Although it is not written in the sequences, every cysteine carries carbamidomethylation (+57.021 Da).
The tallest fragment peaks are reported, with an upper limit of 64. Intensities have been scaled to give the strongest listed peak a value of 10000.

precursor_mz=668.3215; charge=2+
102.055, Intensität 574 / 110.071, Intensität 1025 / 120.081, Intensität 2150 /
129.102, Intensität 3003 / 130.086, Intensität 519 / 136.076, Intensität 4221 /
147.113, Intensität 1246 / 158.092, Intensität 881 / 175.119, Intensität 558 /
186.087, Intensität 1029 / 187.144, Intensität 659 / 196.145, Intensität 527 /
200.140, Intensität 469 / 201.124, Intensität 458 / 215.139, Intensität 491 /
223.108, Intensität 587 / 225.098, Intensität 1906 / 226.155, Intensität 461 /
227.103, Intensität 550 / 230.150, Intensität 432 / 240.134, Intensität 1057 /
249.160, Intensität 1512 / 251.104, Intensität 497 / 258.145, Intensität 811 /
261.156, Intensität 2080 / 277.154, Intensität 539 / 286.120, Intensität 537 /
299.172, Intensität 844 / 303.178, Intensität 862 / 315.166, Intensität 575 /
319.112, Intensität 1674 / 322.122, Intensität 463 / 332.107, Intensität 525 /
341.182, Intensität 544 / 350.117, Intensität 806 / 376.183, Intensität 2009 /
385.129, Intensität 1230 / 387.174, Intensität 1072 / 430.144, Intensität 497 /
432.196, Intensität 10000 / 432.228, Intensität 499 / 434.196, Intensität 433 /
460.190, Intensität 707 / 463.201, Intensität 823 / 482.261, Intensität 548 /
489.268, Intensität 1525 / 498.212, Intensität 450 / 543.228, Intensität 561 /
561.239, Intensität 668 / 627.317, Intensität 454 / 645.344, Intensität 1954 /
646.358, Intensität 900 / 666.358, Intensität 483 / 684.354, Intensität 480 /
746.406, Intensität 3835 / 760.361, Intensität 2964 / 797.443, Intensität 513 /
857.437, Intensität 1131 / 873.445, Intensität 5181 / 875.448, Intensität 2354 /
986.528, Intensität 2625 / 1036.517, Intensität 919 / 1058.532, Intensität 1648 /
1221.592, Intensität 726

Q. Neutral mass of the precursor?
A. Subtract 1.00728 from the m/z and multiply the result by 2: 1334.628 Da.

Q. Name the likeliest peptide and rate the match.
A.
1. M(ox)W(ox)ILDNVEGAR, 99%

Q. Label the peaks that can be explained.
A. immonium E at 102.055, y1-NH3 at 158.092, y1 at 175.119, b2-CH4SO at 286.120, y3 at 303.178, a2 at 322.122, b2-H2O at 332.107, b2 at 350.117, b3 at 463.201, y6-H2O at 627.317, y7 at 760.361, y8 at 873.445, y9 at 986.528

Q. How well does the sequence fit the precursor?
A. The deviation from the calculated m/z of 668.3217 is -0.3 ppm.

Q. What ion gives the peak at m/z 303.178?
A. m/z: 303.178 | Ion: y3 | Description: the last 3 residues (GAR), charge 1+

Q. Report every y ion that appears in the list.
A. y1, y3, y7, y8 and y9.

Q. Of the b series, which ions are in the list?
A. b2 and b3.